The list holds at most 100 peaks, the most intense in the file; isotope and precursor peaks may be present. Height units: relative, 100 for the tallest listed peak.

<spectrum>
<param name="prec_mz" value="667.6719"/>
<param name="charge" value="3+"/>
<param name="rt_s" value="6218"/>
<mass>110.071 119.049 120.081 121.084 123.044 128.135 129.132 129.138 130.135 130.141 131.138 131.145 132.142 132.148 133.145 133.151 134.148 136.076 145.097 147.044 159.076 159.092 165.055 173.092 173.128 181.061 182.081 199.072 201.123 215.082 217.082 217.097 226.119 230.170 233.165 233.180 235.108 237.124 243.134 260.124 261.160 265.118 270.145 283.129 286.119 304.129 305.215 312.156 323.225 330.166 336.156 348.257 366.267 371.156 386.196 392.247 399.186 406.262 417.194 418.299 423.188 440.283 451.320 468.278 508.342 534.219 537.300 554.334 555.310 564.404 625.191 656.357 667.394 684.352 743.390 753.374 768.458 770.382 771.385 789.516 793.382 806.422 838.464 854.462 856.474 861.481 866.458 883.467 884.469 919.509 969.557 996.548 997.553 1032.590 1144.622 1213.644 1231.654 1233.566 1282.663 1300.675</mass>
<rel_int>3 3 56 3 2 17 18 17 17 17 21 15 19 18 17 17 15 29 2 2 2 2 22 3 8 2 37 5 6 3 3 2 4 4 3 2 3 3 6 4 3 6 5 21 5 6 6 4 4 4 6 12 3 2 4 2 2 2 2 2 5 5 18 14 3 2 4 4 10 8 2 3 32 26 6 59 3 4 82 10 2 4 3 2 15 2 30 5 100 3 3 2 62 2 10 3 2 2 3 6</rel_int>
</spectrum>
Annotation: 182.081 = y1 +Y | 283.129 = y2 +T | 468.278 = b1 +[TMTpro]-Y | 555.310 = b2 +S | 684.352 = b3 +E | 771.385 = b4 +S | 884.469 = b5 +L | 997.553 = b6 +L | 1144.622 = b7 +F | 1231.654 = b8 +S | 265.118 = y2-H2O | 336.156 = y3-H2O | 423.188 = y4-H2O | 537.300 = b2-H2O | 753.374 = b4-H2O | 866.458 = b5-H2O | 1213.644 = b8-H2O | 1300.675 = b9-H2O | 440.283 = a1 | 656.357 = a3 | 743.390 = a4 | 856.474 = a5 | 969.557 = a6 | 145.097 = int(AT-CO) | 159.076 = int(SA) | 173.092 = int(AT) | 173.128 = int(SL-CO) | 199.072 = int(SE-H2O) | 201.123 = int(SL) | 217.082 = int(SE) | 217.097 = int(FS-H2O) | 233.165 = int(LF-CO) | 235.108 = int(FS) | 243.134 = int(LE) | 260.124 = int(SAT) | 261.160 = int(LF) | 312.156 = int(ESL-H2O) | 330.166 = int(ESL) | 120.081 = F immonium | 136.076 = Y immonium | 305.215 = whole tag | 128.135 = reporter ion | 129.132 = reporter ion | 129.138 = reporter ion | 130.135 = reporter ion | 130.141 = reporter ion | 131.138 = reporter ion | 131.145 = reporter ion | 132.142 = reporter ion | 132.148 = reporter ion | 133.145 = reporter ion | 133.151 = reporter ion | 134.148 = reporter ion | 121.084 = F immonium isotope
Proposed sequence: [TMTpro]-YSESLLFSSLESATY (confidence 0.99)
Theoretical neutral mass: 1999.9951 Da | Intensity explained: 80% | Bonds covered: 10 of 14 | Termini: one end was not made by the enzyme | Residues the ladder does not order: S9-A13

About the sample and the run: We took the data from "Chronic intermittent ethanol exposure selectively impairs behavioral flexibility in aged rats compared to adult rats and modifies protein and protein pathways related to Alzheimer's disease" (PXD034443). Sampled organism(s): Rattus norvegicus. Sample conditions: material: hippocampus; time: aged (70 weeks old at start); tmt mix: ethanol gavage and water gavage rats; fraction: 1. Proteolysis: trypsin. MS/MS acquired on Q Exactive HF.